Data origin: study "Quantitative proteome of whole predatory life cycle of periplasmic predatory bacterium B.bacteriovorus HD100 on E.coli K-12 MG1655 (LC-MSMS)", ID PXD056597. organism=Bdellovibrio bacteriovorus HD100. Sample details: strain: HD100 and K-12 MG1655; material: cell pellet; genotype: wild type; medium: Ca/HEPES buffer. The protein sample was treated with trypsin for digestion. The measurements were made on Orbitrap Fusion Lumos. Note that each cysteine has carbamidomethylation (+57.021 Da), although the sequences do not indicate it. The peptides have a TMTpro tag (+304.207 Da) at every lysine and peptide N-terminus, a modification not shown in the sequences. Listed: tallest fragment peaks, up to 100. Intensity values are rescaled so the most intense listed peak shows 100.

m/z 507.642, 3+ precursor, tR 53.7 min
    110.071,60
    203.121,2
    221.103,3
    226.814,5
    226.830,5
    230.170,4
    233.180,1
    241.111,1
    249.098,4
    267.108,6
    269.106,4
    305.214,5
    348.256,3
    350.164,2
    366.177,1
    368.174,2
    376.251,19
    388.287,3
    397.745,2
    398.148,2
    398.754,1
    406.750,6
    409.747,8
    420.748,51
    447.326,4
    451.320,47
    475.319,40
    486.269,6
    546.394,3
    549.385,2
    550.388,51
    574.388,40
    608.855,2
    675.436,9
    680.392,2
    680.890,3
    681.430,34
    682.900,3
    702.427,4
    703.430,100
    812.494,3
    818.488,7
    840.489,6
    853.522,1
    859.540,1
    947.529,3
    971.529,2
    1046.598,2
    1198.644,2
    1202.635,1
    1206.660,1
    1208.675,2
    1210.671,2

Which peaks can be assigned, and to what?
y_1 +K at 451.320, y_2 +V at 550.388, y_3 +M at 681.430, y_4 +H at 818.488, y_4²⁺ at 409.747, y_5 +E at 947.529, y_6 +V at 1046.598, b_1 +A at 376.251, b_2 +V at 475.319, b_3 +V at 574.388, b_4 +E at 703.430, b_5 +H at 840.489, b_5²⁺ at 420.748, b_6 +M at 971.529, b_6²⁺ at 486.269, a_1 at 348.256, a_2 at 447.326, a_3 at 546.394, a_4 at 675.436, a_5 at 812.494, int. HM-CO at 241.111, int. EH-H2O at 249.098, int. EH at 267.108, int. HM at 269.106, int. VEH at 366.177, int. HMV at 368.174, int. EHM at 398.148, Imm-H at 110.071, cleaved tag at 305.214

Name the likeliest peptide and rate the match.
AVVEHMVK
How sure: 99%

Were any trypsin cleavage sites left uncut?
Count: 0.

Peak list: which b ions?
b1, b2, b3, b4, b5 and b6.

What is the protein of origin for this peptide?
Oxidoreductase (Bd1317, Q6MNE1), residues 124 to 131.